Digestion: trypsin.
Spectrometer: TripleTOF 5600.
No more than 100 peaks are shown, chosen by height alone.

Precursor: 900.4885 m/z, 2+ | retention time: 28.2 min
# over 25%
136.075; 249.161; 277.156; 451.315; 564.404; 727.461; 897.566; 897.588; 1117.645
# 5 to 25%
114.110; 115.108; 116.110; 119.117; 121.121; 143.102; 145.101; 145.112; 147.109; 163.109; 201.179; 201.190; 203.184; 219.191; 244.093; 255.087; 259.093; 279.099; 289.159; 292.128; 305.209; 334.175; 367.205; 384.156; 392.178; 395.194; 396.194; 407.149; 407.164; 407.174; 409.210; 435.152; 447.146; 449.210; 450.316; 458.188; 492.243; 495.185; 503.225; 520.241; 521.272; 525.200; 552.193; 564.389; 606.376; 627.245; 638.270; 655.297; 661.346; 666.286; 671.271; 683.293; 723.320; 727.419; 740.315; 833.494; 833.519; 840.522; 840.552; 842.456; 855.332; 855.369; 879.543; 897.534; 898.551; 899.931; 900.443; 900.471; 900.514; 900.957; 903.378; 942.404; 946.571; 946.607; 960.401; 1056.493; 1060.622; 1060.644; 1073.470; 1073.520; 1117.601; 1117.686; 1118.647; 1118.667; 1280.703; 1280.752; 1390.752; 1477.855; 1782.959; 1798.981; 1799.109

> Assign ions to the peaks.
451.32 [y1], 564.40 [y2], 727.46 [y3], 840.55 [y4], 897.57 [y5], 1060.64 [y6], 1117.65 [y7], 1280.70 [y8], 277.16 [b2], 392.18 [b3], 520.24 [b4], 683.29 [b5], 740.32 [b6], 903.38 [b7], 960.40 [b8], 1073.47 [b9], 666.29 [b5-NH3], 942.40 [b8-H2O], 249.16 [a2], 492.24 [a4], 900.47 [precursor²⁺], 244.09 [DQ internal], 292.13 [QY internal], 334.18 [YGI internal], 384.16 [YGY internal], 136.08 [imm(Y)], 305.21 [cleaved tag], 114.11 [reporter ion], 115.11 [reporter ion], 116.11 [reporter ion], 119.12 [reporter ion], 121.12 [reporter ion], 1118.65 [y7 M+1]

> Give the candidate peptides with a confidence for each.
LYDQYGYGIYIK(itraq8)
ID confidence: confident

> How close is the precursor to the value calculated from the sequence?
The calculated m/z equals 900.4797; accordingly, the error equals +9.8 ppm.

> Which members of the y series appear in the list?
y1, y2, y3, y4, y5, y6, y7 and y8.